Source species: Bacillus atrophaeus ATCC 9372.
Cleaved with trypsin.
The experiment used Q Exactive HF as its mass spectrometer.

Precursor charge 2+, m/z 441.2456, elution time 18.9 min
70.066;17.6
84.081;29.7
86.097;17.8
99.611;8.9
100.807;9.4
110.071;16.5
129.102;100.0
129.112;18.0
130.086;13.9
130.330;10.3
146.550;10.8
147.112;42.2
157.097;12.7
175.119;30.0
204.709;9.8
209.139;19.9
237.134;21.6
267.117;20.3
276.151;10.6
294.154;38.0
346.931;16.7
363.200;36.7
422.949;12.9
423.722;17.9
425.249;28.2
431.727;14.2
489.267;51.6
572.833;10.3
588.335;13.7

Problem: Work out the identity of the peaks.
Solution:
70.066	immonium P
84.081	immonium K-NH3
110.071	immonium H
129.102	a2
130.086	y1-NH3
147.112	y1
157.097	b2
209.139	internal VH-CO
237.134	internal VH
276.151	b3-H2O
294.154	b3
363.200	y7(2+)
489.267	y5
588.335	y6

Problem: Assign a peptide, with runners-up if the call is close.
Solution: GVHVPSTGK
Est. probability: 99%

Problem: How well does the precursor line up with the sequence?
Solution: theoretical_mz=441.2456; error=0.0 ppm.

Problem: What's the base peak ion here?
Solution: The peak at m/z 129.102 comes from a2, that is, the first 2 residues (GV), charge 1+, minus CO.